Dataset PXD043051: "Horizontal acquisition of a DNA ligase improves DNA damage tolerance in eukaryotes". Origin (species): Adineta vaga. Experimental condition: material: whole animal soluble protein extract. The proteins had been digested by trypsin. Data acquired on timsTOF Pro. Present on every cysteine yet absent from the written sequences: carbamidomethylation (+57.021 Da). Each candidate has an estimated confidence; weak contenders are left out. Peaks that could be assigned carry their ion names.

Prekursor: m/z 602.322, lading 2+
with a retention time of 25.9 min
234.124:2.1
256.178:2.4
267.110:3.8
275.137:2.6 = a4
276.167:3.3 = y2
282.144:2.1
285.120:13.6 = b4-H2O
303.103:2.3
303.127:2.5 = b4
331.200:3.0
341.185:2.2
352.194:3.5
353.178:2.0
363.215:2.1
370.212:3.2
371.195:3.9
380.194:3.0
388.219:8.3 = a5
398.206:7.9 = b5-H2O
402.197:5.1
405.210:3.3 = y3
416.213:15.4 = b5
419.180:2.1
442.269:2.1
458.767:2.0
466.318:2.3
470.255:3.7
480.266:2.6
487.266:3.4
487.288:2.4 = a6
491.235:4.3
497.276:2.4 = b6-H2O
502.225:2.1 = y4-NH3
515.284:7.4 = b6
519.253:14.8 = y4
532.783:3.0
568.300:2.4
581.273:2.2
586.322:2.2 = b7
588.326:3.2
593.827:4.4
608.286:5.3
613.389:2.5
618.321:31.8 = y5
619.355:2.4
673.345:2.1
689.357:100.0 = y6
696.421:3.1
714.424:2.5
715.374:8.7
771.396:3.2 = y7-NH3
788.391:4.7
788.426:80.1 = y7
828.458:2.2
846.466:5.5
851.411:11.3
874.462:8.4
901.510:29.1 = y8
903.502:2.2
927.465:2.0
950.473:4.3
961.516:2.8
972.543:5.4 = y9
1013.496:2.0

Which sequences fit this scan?
* GSSALVAVNETR | very strong

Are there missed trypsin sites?
No missed sites.